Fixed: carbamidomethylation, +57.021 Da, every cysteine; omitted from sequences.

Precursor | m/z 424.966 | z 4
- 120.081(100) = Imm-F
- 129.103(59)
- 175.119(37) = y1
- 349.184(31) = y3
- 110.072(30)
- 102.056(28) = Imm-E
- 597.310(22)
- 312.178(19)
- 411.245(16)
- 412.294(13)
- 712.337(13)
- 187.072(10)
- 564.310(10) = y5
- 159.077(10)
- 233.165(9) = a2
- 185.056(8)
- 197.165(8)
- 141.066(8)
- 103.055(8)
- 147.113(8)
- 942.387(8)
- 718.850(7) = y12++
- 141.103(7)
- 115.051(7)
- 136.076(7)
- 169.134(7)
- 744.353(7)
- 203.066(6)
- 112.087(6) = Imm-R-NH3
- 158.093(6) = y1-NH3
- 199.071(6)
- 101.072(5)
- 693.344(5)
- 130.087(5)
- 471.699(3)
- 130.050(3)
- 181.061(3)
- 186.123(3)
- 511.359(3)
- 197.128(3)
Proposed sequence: FIEDRITEESKSSR
Confidence: highly likely, 85%
Other candidates: none of these, less likely, 15%
Explained intensity: 42%
Precursor neutral mass: 1695.835 Da
Residues the ladder does not order: F1-I2, E3-E9, S10-K11

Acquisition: The sample was taken from Homo sapiens. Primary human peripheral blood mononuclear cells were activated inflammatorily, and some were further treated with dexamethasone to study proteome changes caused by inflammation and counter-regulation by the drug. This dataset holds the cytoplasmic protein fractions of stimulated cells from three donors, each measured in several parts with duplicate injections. The sample: material: peripheral blood mononuclear cells; treatment: inflammatory stimulation; extract: cytoplasmic protein fraction; method: Q Exactive, shotgun LC-MS/MS. Digestion protease: trypsin. Fragmented using HCD.